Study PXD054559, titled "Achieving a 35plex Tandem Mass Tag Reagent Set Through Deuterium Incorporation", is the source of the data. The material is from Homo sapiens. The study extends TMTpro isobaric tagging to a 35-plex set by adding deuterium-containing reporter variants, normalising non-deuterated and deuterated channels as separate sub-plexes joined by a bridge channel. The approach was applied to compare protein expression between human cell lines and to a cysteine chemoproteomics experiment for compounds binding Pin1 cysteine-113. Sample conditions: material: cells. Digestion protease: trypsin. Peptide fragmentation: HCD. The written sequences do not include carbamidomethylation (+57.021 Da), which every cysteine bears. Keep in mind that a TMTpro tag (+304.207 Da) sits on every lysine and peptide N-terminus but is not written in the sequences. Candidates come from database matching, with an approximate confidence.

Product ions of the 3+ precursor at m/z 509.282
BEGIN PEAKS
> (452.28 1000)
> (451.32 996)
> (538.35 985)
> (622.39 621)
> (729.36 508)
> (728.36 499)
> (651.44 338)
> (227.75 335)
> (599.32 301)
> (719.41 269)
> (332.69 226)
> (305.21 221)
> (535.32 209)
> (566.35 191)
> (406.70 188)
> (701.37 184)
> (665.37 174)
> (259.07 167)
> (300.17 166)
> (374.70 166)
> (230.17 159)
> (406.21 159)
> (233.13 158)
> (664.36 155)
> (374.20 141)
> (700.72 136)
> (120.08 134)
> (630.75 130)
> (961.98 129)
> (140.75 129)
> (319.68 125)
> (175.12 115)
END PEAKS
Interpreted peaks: 451.32 (y(1) +K) | 538.35 (y(2) +S) | 651.44 (y(3) +L) | 452.28 (b(1) +F) | 599.32 (b(2) +M[+15.9949]) | 728.36 (b(3) +E) | 535.32 (b(2)-CH4SO) | 664.36 (b(3)-CH4SO) | 120.08 (F immonium) | 305.21 (intact tag)
Hits:
#1 FM[+15.9949]EM[+15.9949]LSK, 99%
Modifications: oxidation on M2 and oxidation on M4
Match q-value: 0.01
Residues the ladder does not order: none